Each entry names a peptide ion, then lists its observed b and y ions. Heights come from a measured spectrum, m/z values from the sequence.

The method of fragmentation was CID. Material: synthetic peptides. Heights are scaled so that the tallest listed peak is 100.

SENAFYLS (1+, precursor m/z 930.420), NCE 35
825.378	100 <b7>,
712.294	58 <b6>,
549.230	18 <b5>,
529.266	8 <y4>,
402.162	3 <b4>,
600.303	3 <y5>,
714.346	3 <y6>,
382.197	2 <y3>

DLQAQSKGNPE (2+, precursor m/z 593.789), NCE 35
942.464	100 <b9>,
245.113	63 <y2>,
520.262	29 <b10(2+)>,
544.273	25 <y5>,
759.363	20 <y7>,
556.273	17 <b5>,
631.305	17 <y6>,
830.400	17 <y8>,
479.733	13 <y9(2+)>,
428.214	12 <b4>,
536.275	11 <y10(2+)>,
643.305	9 <b6>,
357.177	8 <b3>,
771.400	6 <b7>,
471.736	5 <b9(2+)>,
828.421	4 <b8>,
229.118	3 <b2>,
316.156	3 <y6(2+)>,
416.178	3 <y4>,
958.459	3 <y9>,
359.156	2 <y3>,
386.203	2 <b7(2+)>,
414.714	2 <b8(2+)>,
1039.517	2 <b10>,
380.185	1 <y7(2+)>

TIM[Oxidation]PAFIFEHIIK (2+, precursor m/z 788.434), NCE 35
681.368	100 <y11(2+)>,
1214.693	90 <y10>,
1117.641	45 <y9>,
899.535	23 <y7>,
1046.603	15 <y8>,
737.910	13 <y12(2+)>,
607.850	12 <y10(2+)>,
1429.755	10 <b12>,
677.333	9 <b6>,
715.381	9 <b12(2+)>,
510.340	8 <y4>,
639.382	8 <y5>,
362.174	6 <b3>,
459.227	6 <b4>,
559.324	5 <y9(2+)>,
530.264	4 <b5>,
658.839	4 <b11(2+)>,
1316.671	4 <b11>,
1361.729	4 <y11>,
602.297	3 <b10(2+)>,
260.197	2 <y2>,
450.271	2 <y7(2+)>,
1066.528	2 <b9>,
1203.587	2 <b10>,
373.281	1 <y3>,
937.485	1 <b8>

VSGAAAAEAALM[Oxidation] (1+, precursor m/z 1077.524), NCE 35
912.479	100 <b11>,
799.394	57 <b10>,
728.357	26 <b9>,
657.320	17 <b8>,
550.254	7 <y5>,
528.278	6 <b7>,
621.291	5 <y6>,
891.424	5 <y10>,
692.328	3 <y7>,
421.212	2 <y4>,
457.241	2 <b6>,
763.365	2 <y8>

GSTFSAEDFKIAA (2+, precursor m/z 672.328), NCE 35
627.804	100 <b12(2+)>,
1183.563	56 <b11>,
592.285	39 <b11(2+)>,
1070.479	24 <b10>,
793.409	19 <y7>,
951.478	16 <y9>,
864.446	15 <y8>,
942.384	14 <b9>,
402.271	12 <y4>,
549.340	11 <y5>,
535.743	9 <b10(2+)>,
643.817	8 <y12(2+)>,
551.246	7 <b6>,
600.301	7 <y11(2+)>,
664.366	7 <y6>,
795.316	7 <b8>,
549.777	6 <y10(2+)>,
274.176	5 <y3>,
680.289	4 <b7>,
480.209	3 <b5>,
1098.547	3 <y10>,
393.177	2 <b4>,
397.208	2 <y7(2+)>,
476.243	1 <y9(2+)>

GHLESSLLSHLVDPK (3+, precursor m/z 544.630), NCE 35
694.862	100 <b13(2+)>,
244.166	30 <y2>,
587.814	5 <b11(2+)>,
637.349	4 <b12(2+)>,
719.401	4 <y13(2+)>,
195.088	2 <b2>,
437.214	2 <b4>,
531.272	2 <b10(2+)>,
662.859	2 <y12(2+)>,
219.111	1 <b4(2+)>,
308.172	1 <b3>,
837.446	1 <b8>

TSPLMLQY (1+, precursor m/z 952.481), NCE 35
764.401	100 <y6>,
771.407	45 <b7>,
643.348	35 <b6>,
530.264	11 <b5>,
554.264	5 <y4>,
423.224	3 <y3>,
399.224	2 <b4>,
310.140	1 <y2>

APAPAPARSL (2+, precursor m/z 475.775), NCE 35
711.415	100 <y7>,
391.730	54 <y8(2+)>,
356.211	52 <y7(2+)>,
543.325	38 <y5>,
240.134	35 <b3>,
782.452	26 <y8>,
169.097	23 <b2>,
440.256	18 <y9(2+)>,
408.224	11 <b5>,
410.227	11 <b9(2+)>,
614.362	11 <y6>,
272.166	6 <y5(2+)>,
307.685	6 <y6(2+)>,
337.187	3 <b4>,
366.711	2 <b8(2+)>,
375.235	2 <y3>,
446.272	2 <y4>,
732.415	1 <b8>,
819.447	1 <b9>